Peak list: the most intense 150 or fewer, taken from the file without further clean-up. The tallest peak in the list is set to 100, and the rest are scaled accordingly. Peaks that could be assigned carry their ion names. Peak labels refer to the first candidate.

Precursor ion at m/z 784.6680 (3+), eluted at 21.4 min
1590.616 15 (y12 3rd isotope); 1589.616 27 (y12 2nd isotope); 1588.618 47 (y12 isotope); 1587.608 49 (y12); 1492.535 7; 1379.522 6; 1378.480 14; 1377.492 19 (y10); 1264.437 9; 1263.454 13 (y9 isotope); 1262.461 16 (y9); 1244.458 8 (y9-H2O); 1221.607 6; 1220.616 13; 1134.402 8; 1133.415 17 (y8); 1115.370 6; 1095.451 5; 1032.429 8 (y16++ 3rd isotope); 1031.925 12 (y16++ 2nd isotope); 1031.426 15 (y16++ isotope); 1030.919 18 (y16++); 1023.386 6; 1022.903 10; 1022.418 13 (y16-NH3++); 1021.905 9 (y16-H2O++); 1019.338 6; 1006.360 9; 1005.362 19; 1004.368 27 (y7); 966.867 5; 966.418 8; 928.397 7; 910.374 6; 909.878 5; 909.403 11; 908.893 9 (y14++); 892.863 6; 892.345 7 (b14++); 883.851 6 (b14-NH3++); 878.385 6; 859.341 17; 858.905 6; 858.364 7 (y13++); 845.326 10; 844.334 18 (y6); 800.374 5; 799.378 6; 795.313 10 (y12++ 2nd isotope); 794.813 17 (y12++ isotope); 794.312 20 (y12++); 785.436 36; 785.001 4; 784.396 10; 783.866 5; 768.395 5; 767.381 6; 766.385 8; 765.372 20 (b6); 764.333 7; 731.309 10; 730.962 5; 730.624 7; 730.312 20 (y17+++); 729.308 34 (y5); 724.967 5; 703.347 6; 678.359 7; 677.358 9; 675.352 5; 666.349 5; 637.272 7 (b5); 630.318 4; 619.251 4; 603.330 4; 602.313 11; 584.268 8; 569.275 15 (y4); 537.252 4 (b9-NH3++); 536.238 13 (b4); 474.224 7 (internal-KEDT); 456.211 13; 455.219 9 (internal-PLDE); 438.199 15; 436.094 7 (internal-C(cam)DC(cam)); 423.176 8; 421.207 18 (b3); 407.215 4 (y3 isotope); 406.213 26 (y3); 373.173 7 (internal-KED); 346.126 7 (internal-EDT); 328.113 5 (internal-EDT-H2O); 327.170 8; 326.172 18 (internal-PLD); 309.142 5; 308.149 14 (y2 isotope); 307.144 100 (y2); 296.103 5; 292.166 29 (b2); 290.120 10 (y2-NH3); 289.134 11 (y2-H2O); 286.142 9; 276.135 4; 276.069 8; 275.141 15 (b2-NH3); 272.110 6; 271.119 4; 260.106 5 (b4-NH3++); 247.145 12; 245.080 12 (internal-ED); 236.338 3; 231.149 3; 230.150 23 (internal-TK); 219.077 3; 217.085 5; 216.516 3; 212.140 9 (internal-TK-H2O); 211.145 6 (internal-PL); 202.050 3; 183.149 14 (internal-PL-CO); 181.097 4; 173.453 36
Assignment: YKEDTKPLDEEC(cam)DC(cam)YVC(cam)K
Est. probability: 99%
Other contenders: none close
Modified residues: carbamidomethylation on C12, carbamidomethylation on C14 and carbamidomethylation on C17
Calculated mass: 2350.9756 Da
Mass error: +2.8 ppm
Explained intensity: 61%
Bond coverage: 15 of 17
Protein's organism: Fusobacterium nucleatum
Observed mass: 2350.982 Da

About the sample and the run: Taxonomy: Fusobacterium nucleatum subsp. nucleatum ATCC 23726. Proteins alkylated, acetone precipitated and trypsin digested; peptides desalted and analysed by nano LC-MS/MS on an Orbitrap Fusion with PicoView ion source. Sample details: strain: ATCC 23726. Peptides were produced with trypsin as the protease. For these measurements the instrument was Orbitrap Fusion and fragmentation was done by HCD.